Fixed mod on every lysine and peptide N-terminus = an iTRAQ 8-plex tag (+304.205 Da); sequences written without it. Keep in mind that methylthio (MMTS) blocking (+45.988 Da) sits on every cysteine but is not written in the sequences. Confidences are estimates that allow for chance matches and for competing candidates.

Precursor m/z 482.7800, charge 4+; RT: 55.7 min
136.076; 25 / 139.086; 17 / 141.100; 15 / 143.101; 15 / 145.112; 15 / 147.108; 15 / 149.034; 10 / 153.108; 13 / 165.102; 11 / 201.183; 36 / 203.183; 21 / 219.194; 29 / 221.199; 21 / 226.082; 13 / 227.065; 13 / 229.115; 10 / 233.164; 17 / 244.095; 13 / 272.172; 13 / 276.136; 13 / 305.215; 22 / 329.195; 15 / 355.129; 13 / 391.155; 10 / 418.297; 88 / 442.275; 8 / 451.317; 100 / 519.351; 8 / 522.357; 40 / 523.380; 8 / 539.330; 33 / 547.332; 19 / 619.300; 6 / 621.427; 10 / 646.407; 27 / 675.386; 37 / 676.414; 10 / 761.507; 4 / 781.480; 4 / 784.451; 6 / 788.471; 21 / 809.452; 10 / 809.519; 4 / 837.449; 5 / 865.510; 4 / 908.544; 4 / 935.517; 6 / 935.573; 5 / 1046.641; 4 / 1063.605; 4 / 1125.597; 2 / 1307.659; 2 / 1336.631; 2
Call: LEQLFQDEVAK - very strong
Explained intensity: 38%; Bonds covered: 8 of 10; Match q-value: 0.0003; Measured neutral mass: 1927.091 Da
Peaks accounted for:
mz,ion
451.317,y1 +K
522.357,y2 +A
621.427,y3 +V
865.510,y5 +DE
418.297,b1 +L
547.332,b2 +E
675.386,b3 +Q
788.471,b4 +L
1063.605,b6 +FQ
1307.659,b8 +DE
519.351,a2

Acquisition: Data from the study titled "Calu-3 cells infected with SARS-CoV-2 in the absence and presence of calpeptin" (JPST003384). In terms of species, the sample is from Homo sapiens. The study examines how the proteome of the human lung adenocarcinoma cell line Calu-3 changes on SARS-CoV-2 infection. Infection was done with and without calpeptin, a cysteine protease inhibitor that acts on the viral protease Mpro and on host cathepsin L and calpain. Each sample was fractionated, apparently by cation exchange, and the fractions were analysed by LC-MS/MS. The sample: strain: Calu-3; material: cells. The proteins had been digested by trypsin. For these measurements the instrument was TripleTOF 5600.